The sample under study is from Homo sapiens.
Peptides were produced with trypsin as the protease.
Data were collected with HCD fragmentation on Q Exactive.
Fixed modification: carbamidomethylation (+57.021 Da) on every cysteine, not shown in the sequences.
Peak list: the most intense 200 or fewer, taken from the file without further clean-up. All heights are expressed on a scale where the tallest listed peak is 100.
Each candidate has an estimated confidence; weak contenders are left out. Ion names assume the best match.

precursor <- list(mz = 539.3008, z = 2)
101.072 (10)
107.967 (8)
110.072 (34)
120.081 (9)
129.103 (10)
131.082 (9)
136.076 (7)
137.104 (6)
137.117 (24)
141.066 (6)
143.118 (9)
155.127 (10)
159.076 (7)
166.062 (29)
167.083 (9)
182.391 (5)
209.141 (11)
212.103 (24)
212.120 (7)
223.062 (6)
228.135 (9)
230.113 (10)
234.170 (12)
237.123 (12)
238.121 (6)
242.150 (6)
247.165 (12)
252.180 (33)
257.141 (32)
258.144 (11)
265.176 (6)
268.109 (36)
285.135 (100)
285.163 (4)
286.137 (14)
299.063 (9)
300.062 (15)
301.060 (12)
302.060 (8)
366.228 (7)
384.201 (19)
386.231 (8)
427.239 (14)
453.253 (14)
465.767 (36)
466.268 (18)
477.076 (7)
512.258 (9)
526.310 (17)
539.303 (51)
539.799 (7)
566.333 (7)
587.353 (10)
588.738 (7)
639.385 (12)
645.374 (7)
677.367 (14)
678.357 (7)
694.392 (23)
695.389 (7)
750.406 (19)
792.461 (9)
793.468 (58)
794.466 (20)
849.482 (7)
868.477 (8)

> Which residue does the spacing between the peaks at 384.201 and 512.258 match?
The spacing comes out at 128.057. That corresponds to glutamine (Q), residue mass 128.059.

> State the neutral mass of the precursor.
The m/z less the proton mass (1.00728), all multiplied by 2, is 1076.587 Da.

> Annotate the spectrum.
101.072 Imm-Q
110.072 Imm-H
120.081 Imm-F
137.117 y1-H2O
155.127 y1
212.103 int NP
228.135 int VQ
234.170 y2-H2O
242.150 int QL
252.180 y2
257.141 a2
258.144 a2 isotope
285.135 b2
286.137 b2 isotope
366.228 y3
384.201 b3
453.253 y4
465.767 y8^2
466.268 y8^2 isotope
512.258 b4
539.303 parent^2
566.333 y5
677.367 y6-NH3
694.392 y6
793.468 y7
794.466 y7 isotope

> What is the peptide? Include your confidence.
FHVQLSNPK[+8.0142] (confidence 0.99)